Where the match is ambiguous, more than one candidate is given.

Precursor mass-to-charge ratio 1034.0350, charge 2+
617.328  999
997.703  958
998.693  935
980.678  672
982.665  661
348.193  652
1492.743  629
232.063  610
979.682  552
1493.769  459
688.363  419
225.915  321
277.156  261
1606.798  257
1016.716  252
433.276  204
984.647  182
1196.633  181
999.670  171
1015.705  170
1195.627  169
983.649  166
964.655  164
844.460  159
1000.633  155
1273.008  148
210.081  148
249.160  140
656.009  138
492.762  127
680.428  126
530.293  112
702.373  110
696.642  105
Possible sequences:
1. LYAINPEAGFFGVAPGTNTK - 90%
Modifications: none; Elemental formula: C96H143N23O28; Calculated monoisotopic mass: 2066.0473 Da; Matched intensity: 34%; Bonds covered: 8 of 19; Measured neutral mass: 2066.055 Da; Order not fixed by the main ion series: L1-Y2, P6-A8, G9-F11, G12-V13, P15-K20
Peak annotations: 249.160 is a2; 277.156 is b2; 348.193 is b3; 617.328 is y6; 688.363 is y7; 844.460 is y9; 1195.627 is y12; 1196.633 is y12 iso1; 1492.743 is y15; 1606.798 is y16

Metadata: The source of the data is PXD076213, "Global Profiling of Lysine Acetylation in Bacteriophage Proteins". For digestion, trypsin was used. Which instrument and fragmentation? Q Exactive HF and HCD.